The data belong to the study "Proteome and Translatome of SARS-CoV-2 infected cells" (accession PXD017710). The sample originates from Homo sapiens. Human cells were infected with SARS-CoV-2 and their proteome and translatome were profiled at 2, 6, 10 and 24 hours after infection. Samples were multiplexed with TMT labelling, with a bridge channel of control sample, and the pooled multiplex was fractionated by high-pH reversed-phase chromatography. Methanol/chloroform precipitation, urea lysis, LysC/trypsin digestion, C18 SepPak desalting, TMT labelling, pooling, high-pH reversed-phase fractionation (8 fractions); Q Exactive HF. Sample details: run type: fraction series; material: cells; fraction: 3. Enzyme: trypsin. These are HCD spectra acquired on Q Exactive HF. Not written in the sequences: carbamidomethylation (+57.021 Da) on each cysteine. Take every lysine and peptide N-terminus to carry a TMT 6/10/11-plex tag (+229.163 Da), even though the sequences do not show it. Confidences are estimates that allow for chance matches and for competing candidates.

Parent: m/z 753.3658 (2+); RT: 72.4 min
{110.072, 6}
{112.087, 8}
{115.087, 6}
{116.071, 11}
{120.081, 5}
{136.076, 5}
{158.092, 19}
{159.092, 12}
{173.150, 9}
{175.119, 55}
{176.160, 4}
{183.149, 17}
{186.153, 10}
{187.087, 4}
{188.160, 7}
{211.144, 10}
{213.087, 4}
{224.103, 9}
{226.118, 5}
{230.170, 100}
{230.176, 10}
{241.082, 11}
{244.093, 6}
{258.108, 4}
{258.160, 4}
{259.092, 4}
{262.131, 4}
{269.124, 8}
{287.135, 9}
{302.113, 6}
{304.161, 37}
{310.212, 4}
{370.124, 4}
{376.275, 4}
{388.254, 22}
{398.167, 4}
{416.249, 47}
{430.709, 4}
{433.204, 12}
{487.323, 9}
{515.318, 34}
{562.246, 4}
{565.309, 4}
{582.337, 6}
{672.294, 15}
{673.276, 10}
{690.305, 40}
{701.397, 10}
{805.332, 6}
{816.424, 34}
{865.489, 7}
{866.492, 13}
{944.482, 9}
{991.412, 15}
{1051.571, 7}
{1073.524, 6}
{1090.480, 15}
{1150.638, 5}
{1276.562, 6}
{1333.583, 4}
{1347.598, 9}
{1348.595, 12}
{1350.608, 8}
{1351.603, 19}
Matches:
* WVWDQEEER [99%]
Theoretical neutral mass: 1504.7149 Da | Mass error: +1.4 ppm | Intensity explained: 68% | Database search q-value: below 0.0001 | Protein: LIM domain only protein 7 (LMO7, Q8WWI1) | Precursor neutral mass: 1504.717 Da
Interpreted peaks:
112.087	imm. R-NH3
158.092	y1-NH3
159.092	imm. W
175.119	y1
230.170	whole tag
241.082	int EE-H2O
244.093	int DQ
258.108	int QE
259.092	int EE
287.135	y2-NH3
302.113	int WD
304.161	y2
388.254	a1
416.249	b1
433.204	y3
487.323	a2
515.318	b2
562.246	y4
672.294	y5-H2O
673.276	y5-NH3
690.305	y5
701.397	b3
805.332	y6
816.424	b4
944.482	b5
991.412	y7
1073.524	b6
1090.480	y8